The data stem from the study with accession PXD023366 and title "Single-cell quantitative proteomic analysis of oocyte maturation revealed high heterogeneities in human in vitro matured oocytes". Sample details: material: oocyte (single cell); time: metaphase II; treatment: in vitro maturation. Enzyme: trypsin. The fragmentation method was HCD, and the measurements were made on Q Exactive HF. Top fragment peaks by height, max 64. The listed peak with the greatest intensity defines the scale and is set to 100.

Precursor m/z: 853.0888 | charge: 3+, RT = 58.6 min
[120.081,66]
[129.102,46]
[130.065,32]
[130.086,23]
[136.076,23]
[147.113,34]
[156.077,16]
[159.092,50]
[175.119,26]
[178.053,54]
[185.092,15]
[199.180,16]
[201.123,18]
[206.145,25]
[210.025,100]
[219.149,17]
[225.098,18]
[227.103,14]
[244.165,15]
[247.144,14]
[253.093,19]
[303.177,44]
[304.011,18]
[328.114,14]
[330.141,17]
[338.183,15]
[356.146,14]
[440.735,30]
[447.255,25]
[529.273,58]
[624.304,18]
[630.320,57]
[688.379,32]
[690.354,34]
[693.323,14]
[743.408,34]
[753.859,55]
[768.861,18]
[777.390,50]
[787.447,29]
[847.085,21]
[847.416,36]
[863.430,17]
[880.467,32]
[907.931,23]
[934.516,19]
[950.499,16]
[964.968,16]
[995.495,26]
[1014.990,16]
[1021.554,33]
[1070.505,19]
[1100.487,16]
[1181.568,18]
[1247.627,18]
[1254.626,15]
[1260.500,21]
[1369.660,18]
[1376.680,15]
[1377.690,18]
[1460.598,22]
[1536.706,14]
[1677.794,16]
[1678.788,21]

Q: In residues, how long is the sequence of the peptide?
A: The peptide has 21 residues.

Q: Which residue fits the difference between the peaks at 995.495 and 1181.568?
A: A difference of 186.073 is observed; it matches tryptophan (W), residue mass 186.079.

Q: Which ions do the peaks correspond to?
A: 175.119 [y1 +R], 303.177 [y2 +Q], 529.273 [y4 +PE], 630.320 [y5 +T], 743.408 [y6 +L], 880.467 [y7 +H], 440.735 [y7^2], 995.495 [y8 +D], 1181.568 [y9 +W], 1536.706 [y12 +PEE], 768.861 [y12^2], 688.379 [b6], 787.447 [b7 +V], 934.516 [b8 +F], 1021.554 [b9 +S], 1247.627 [b11 +PE], 1376.680 [b12 +E], 1677.794 [b14 +WD], 907.931 [b15^2 +H], 1014.990 [b17^2 +LT], 863.430 [y7-NH3], 847.085 [p-H2O^3], 847.416 [p-NH3^3], 185.092 [internal SP], 219.149 [internal VF-CO], 225.098 [internal DH-CO], 227.103 [internal PE], 247.144 [internal VF], 253.093 [internal DH], 356.146 [internal PEE], 120.081 [imm(F)], 159.092 [imm(W)], 1377.690 [b12 13C], 1678.788 [b14 13C]

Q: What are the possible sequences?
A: FRDVAVVFSPEEWDHLTPEQR, 99%

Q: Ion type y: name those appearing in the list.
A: y1, y2, y4, y5, y6, y7, y8, y9 and y12.

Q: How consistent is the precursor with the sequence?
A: Calculated m/z 853.0872 implies an error of +1.9 ppm.